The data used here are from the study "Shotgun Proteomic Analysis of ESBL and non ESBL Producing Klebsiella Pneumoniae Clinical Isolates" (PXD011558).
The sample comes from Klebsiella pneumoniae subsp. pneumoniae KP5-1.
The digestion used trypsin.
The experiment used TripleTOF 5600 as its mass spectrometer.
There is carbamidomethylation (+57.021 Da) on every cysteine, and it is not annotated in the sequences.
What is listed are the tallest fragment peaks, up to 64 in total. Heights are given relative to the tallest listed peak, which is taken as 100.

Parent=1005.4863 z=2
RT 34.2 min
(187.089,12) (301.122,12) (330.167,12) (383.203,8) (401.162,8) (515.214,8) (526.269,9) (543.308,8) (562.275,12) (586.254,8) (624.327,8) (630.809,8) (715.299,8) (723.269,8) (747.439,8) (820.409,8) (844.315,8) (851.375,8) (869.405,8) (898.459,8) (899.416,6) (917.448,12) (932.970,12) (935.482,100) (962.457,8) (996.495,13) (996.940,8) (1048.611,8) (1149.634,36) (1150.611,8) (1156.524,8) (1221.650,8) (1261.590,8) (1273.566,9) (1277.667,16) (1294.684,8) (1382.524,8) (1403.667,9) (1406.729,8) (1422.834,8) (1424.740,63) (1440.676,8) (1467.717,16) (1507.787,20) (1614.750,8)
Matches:
1. DVDANAFQTLPYLEAQSK: 0.99
Modified residues: none | Chemical formula: C89H136N22O31 | Calculated monoisotopic mass: 2008.9742 Da | Mass error: -8.0 ppm | Backbone bonds with an ion: 9 of 17 | Neutral mass: 2008.958 Da
Fragment annotation: 935.48 [y8]; 1424.74 [y12]; 1149.63 [y10]; 1277.67 [y11]; 996.50 [prec-H2O²⁺]; 562.28 [y5]; 917.45 [y8-H2O]; 401.16 [b4]; 515.21 [b5]; 586.25 [b6]; 630.81 [y11-NH3²⁺]; 715.30 [b7-H2O]; 820.41 [y7-H2O]; 844.32 [b8-NH3]; 898.46 [y16²⁺]; 962.46 [b9]; 1406.73 [y12-H2O]